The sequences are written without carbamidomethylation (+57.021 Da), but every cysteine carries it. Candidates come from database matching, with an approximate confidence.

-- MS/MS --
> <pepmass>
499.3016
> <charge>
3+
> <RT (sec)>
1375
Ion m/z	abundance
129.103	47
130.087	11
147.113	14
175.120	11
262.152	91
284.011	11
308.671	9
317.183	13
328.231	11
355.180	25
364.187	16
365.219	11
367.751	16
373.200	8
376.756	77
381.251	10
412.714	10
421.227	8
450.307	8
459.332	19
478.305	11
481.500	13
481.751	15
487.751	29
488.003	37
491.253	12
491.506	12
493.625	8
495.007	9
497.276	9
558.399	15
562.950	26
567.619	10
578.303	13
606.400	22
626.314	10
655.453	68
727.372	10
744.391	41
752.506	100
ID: KKEETQPPVALKK (99%)
Mods: none
Elemental formula: C67H118N18O20
Cleavages seen: 7 of 12
Source protein: SERPINE1 mRNA-binding protein 1 (SERBP1, Q8NC51)
Protein positions: 91-103
Neutral mass: 1494.883 Da
Order not fixed by the main ion series: E3-T5, A10-K12
Annotated peaks:
129.103  b2++
130.087  y1-NH3
147.113  y1
308.671  b5++
328.231  y6++
364.187  b6-NH3++
365.219  PPVA internal
376.756  y7++
381.251  PVAL internal
412.714  b7-NH3++
421.227  b7++
459.332  y4
478.305  PPVAL internal
493.625  precursor-NH3+++
497.276  b4-H2O
558.399  y5
606.400  PPVALK internal
655.453  y6
727.372  b6-NH3
744.391  b6
752.506  y7

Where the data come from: Organism(s): Homo sapiens. Fragmentation mode: HCD.